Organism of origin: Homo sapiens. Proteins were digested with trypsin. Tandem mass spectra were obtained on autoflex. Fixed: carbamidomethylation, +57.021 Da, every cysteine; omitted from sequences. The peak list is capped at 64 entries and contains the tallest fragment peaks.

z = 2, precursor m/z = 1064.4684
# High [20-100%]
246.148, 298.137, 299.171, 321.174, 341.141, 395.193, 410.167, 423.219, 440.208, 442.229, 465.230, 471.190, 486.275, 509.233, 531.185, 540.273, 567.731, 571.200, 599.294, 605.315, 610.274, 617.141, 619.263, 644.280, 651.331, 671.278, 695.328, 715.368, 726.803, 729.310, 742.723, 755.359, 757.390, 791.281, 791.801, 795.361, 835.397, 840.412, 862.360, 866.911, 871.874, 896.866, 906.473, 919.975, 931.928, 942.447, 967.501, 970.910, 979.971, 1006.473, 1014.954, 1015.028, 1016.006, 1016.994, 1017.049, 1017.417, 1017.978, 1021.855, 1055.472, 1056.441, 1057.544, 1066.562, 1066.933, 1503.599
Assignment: APEAAVSEDGKS[+79.9663]DDELLSSK (prob. 75%); alternatively APEAAVS[+79.9663]EDGKSDDELLSSK (prob. 10%)
Protein: Neuron navigator 1 (NAV1, Q8NEY1) | Residues: 188-207 | Organism: Homo sapiens | Neutral mass: 2126.922 Da
Matched peaks for the leading candidate: 298.137 = b3; 321.174 = y3; 440.208 = b5; 755.359 = b8; 866.911 = y17-98^2; 871.874 = y16-17^2; 942.447 = b19-98^2; 979.971 = y19-98^2; 1055.472 = precursor-18^2